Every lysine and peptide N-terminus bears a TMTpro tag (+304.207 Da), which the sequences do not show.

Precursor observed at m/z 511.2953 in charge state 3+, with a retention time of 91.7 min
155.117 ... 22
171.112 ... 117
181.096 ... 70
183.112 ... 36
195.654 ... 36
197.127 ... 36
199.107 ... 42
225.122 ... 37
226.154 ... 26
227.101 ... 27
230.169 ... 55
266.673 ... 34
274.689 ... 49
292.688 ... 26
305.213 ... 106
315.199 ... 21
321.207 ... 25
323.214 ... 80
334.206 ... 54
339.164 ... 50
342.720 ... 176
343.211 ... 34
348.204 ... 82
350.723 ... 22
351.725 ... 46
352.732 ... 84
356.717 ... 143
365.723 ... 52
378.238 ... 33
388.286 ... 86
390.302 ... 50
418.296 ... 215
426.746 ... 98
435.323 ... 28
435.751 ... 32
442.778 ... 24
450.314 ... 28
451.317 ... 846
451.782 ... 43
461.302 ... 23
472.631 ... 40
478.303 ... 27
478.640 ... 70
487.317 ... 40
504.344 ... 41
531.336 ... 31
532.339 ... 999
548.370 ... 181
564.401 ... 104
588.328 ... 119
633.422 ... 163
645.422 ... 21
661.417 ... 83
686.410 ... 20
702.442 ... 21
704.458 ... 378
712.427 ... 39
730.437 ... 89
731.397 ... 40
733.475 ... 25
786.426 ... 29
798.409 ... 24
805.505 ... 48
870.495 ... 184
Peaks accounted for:
ion	m/z
b2	532.339
y1	451.317
y4-H3PO4	704.458
b1	418.296
b6-H3PO4	870.495
y3-H3PO4	633.422
PT-CO internal	171.112
cleaved tag	305.213
y2	564.401
b4	730.437
y4-H3PO4++	352.732
PT-H2O internal	181.096
a1	390.302
y5-H3PO4	805.505
y6-H3PO4++	451.782
PT internal	199.107
a2	504.344
y3	731.397
b4-H2O	712.427
a4	702.442
Peptide: INPTAS(+79.97)LK - 99%
Modifications: phosphorylation on S6 | Precursor error: -1.8 ppm | Matched intensity: 62% | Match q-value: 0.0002 | Order taken from the database: P3-T4

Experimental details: TMT-labelled peptides enriched for phosphopeptides (pS/pT/pY), fractionated, analysed by LC-MS with a 180 min gradient. Sample conditions: fraction: 5. Proteins were digested with trypsin. Fragmentation used: HCD.